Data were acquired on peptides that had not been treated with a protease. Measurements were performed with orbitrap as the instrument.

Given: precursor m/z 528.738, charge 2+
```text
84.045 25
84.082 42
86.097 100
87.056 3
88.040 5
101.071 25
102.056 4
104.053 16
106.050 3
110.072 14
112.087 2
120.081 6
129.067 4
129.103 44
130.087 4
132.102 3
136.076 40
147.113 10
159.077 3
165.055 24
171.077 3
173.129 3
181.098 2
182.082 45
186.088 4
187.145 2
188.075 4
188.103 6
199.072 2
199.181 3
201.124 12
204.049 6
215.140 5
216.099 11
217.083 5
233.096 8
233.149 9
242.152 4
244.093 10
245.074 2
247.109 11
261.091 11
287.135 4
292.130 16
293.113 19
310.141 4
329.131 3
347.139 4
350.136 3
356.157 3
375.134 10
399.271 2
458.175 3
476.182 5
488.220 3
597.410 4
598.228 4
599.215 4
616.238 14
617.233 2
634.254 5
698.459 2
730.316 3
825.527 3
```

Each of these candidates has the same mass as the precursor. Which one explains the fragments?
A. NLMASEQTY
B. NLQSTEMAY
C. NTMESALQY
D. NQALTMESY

Answer: C (NTMESALQY).

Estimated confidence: secure
Annotation: {"Imm-E-H2O": 84.045, "Imm-L/I": 86.097, "a1": 87.056, "Imm-Q": 101.071, "Imm-E": 102.056, "Imm-M": 104.053, "Imm-Y": 136.076, "int SA": 159.077, "y1": 182.082, "a2": 188.103, "b2-NH3": 199.072, "b2": 216.099, "int ES": 217.083, "int TM": 233.096, "int LQ": 242.152, "int ME": 261.091, "y2-H2O": 292.130, "y2-NH3": 293.113, "y2": 310.141, "b3-H2O": 329.131, "b3": 347.139, "b4-H2O": 458.175, "b4": 476.182, "b6-H2O": 616.238, "b6": 634.254, "b7-NH3": 730.316}